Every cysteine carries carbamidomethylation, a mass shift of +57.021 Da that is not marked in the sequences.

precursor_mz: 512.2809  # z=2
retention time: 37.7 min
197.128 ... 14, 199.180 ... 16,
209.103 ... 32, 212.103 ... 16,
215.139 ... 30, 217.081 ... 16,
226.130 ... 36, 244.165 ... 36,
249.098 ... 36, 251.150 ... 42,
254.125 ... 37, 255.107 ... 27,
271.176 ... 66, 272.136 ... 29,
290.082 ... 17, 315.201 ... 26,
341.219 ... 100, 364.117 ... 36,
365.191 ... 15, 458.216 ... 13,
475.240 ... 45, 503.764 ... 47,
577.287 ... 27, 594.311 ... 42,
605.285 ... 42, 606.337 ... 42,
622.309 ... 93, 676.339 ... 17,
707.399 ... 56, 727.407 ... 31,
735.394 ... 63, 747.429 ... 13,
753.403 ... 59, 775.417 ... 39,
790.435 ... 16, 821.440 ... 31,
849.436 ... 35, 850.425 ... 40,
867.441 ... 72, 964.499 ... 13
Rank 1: RNFGFLNR (confidence 0.99)
Modifications: none | Monoisotopic mass: 1022.5410 Da | Precursor error: +6.1 ppm | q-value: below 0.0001 | Stretches of unproven order: none
Peak assignments:
606.337	y5
753.403	y6
867.441	y7
475.240	b4
622.309	b5
735.394	b6
849.436	b7
272.136	y2-NH3
850.425	y7-NH3
254.125	b2-NH3
458.216	b4-NH3
605.285	b5-NH3
594.311	a5
707.399	a6
821.440	a7
503.764	parent-NH3++

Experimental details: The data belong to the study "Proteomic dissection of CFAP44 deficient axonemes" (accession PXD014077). The material is from Leishmania mexicana MHOM/GT/2001/U1103. Protease used: trypsin. Precursors were fragmented using HCD; instrument: Q Exactive.